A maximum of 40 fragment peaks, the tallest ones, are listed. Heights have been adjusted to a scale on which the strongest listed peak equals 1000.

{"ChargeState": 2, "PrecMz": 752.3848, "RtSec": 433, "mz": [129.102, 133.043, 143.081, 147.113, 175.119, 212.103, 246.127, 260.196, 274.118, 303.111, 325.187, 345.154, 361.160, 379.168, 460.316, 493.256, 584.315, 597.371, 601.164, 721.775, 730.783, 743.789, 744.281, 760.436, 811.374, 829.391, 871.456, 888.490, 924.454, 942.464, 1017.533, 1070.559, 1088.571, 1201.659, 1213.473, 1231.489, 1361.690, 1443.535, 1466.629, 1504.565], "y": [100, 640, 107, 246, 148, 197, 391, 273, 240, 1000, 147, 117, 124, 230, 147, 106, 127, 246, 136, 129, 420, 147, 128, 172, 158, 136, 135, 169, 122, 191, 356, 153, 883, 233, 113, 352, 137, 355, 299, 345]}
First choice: AAC[+57.0215]IAEQYHTVLK
Confidence: 0.99
Molecular formula: C66H106N18O20S
Precursor mass error: -0.1 ppm
Matched intensity: 49%
Cleavages seen: 10 of 12
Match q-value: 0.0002
Measured neutral mass: 1502.755 Da
Order taken from the database: T10-V11
Assignments: y1-H2O at 129.102, immonium C(cam) at 133.043, b2 at 143.081, y1 at 147.113, y2 at 260.196, b3 at 303.111, y4 at 460.316, y5 at 597.371, y6 at 760.436, y7 at 888.490, y8 at 1017.533, y9-H2O at 1070.559, y9 at 1088.571, y10 at 1201.659, y11 at 1361.690

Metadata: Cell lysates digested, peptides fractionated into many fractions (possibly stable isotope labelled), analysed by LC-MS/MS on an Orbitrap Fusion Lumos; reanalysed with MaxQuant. The sample: material: cells. Enzyme: trypsin. The mass spectrometer used for acquisition was Orbitrap Fusion Lumos.